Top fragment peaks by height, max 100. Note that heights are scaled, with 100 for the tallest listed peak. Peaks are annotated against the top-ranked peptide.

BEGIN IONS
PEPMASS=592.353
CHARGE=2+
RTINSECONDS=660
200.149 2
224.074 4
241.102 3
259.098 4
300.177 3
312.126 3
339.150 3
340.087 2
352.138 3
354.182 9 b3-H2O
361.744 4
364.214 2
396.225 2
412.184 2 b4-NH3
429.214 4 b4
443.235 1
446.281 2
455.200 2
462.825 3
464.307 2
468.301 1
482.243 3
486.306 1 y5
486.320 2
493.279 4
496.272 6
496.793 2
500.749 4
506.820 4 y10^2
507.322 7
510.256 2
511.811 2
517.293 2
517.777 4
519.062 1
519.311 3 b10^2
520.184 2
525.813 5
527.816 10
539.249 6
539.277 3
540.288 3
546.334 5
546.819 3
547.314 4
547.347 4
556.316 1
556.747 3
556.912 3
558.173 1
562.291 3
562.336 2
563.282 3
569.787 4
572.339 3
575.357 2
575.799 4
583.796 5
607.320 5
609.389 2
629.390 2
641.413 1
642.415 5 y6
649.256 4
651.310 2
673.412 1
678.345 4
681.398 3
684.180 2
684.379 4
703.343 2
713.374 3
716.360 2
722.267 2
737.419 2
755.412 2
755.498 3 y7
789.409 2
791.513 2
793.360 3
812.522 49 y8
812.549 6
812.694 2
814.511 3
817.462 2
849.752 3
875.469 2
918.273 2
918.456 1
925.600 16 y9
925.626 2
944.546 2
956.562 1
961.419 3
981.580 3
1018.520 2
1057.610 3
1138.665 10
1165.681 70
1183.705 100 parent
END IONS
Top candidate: [Carbamidomethyl]-NSIGIRPGKGK
P(correct): 85%
PTMs: carbamidomethylation on the N-terminus; Chemical formula: C50H90N18O15; Calculated monoisotopic mass: 1182.6833 Da; Neutral mass: 1182.691 Da; Stretches of unproven order: P7-G10

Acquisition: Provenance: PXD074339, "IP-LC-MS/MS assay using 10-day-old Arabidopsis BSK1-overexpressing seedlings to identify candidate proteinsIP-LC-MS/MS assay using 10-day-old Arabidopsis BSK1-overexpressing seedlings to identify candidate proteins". The sample was sourced from Arabidopsis thaliana. Sample conditions: material: seedlings; time: 10 days; extract: anti-GFP immunoprecipitation. The peptides come from proteins digested with trypsin. Acquisition details: instrument timsTOF Pro, fragmentation CID.